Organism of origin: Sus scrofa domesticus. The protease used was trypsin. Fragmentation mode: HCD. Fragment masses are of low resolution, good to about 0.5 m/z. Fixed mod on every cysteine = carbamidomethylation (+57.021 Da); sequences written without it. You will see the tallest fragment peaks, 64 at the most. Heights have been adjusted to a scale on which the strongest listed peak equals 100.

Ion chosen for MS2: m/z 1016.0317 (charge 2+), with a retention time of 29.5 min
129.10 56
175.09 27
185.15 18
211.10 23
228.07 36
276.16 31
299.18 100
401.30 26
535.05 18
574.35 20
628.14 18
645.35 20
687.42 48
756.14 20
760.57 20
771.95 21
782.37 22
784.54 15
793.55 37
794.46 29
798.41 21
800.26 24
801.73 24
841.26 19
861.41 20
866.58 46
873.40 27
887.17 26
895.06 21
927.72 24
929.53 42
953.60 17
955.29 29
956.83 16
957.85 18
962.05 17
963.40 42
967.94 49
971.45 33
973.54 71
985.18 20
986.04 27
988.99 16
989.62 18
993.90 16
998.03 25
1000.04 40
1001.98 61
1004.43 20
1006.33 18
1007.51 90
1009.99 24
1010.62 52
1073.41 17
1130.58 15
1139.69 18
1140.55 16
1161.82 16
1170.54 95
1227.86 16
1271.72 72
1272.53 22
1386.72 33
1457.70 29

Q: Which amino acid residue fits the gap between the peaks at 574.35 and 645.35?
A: The residue matching the gap of 71.00 is alanine (A), residue mass 71.04.

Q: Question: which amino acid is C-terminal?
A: R (arginine).

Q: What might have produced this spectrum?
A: LNAFKADTPSLGEGPEKTR, confident

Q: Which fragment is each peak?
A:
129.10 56 n/a
175.09 27 y(1)+
185.15 18 n/a
211.10 23 b(2)-NH3+
228.07 36 b(2)+
276.16 31 y(2)+
299.18 100 b(3)+
401.30 26 n/a
535.05 18 n/a
574.35 20 b(5)+
628.14 18 n/a
645.35 20 b(6)+
687.42 48 y(6)+
756.14 20 n/a
760.57 20 n/a
771.95 21 n/a
782.37 22 n/a
784.54 15 y(15)-H2O++
793.55 37 y(15)++
794.46 29 n/a
798.41 21 y(7)-H2O+
800.26 24 n/a
801.73 24 n/a
841.26 19 n/a
861.41 20 b(8)+
866.58 46 n/a
873.40 27 y(8)+
887.17 26 n/a
895.06 21 n/a
927.72 24 n/a
929.53 42 n/a
953.60 17 n/a
955.29 29 n/a
956.83 16 n/a
957.85 18 n/a
962.05 17 n/a
963.40 42 n/a
967.94 49 n/a
971.45 33 n/a
973.54 71 n/a
985.18 20 n/a
986.04 27 n/a
988.99 16 n/a
989.62 18 n/a
993.90 16 n/a
998.03 25 n/a
1000.04 40 n/a
1001.98 61 n/a
1004.43 20 n/a
1006.33 18 n/a
1007.51 90 n/a
1009.99 24 n/a
1010.62 52 n/a
1073.41 17 y(10)+
1130.58 15 a(11)+
1139.69 18 n/a
1140.55 16 n/a
1161.82 16 n/a
1170.54 95 y(11)+
1227.86 16 n/a
1271.72 72 y(12)+
1272.53 22 y(12)+ M+1
1386.72 33 y(13)+
1457.70 29 y(14)+

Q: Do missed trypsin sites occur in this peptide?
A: 2, located after K5 and K17.

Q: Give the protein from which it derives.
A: Syntaxin-binding protein 1 (A0A480K7E6), residues 224 to 242 (other genes whose proteins hold it: 2).

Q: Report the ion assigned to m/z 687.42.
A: m/z 687.42 is identified as y(6)+, representing the last 6 residues (GPEKTR), charge 1+.